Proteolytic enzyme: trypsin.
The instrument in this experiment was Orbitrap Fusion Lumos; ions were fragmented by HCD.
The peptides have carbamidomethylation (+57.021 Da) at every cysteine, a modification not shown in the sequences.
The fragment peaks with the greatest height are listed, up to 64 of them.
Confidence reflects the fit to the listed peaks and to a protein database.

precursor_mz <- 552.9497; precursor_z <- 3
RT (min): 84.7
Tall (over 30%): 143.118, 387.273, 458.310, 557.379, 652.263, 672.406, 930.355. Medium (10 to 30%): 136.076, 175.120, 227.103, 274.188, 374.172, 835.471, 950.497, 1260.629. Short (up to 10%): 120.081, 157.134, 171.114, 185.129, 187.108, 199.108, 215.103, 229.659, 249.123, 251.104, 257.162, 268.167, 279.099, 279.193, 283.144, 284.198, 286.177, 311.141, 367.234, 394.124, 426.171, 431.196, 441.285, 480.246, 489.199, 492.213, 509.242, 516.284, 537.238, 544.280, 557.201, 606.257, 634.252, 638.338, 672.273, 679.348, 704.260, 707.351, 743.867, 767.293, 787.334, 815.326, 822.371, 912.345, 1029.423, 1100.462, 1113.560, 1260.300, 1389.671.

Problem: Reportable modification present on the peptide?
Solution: Nope.

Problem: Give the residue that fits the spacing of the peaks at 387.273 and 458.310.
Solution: The distance between the peaks is 71.037, which fits the residue mass of alanine (A), 71.037.

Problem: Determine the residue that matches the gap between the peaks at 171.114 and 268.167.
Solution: Subtraction gives 97.053, which matches the residue mass of proline (P) (97.053).

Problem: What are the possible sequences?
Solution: GIPEFYDYDVALVR, probability 0.99

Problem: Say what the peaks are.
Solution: 175.120 (y1 +R), 274.188 (y2 +V), 387.273 (y3 +L), 458.310 (y4 +A), 229.659 (y4++), 557.379 (y5 +V), 279.193 (y5++), 672.406 (y6 +D), 835.471 (y7 +Y), 950.497 (y8 +D), 1113.560 (y9 +Y), 1260.629 (y10 +F), 1389.671 (y11 +E), 743.867 (y12++ +P), 171.114 (b2 +GI), 268.167 (b3 +P), 544.280 (b5 +EF), 822.371 (b7 +YD), 1100.462 (b9 +YD), 257.162 (y2-NH3), 441.285 (y4-NH3), 143.118 (a2), 516.284 (a5), 157.134 (int AL-CO), 185.129 (int AL), 187.108 (int DV-CO), 199.108 (int PE-CO), 215.103 (int DV), 227.103 (int PE), 251.104 (int YD-CO), 279.099 (int YD), 283.144 (int FY-CO), 284.198 (int VAL), 311.141 (int FY), 374.172 (int PEF), 394.124 (int DYD), 426.171 (int FYD), 537.238 (int PEFY), 652.263 (int PEFYD), 815.326 (int PEFYDY), 120.081 (immonium F), 136.076 (immonium Y)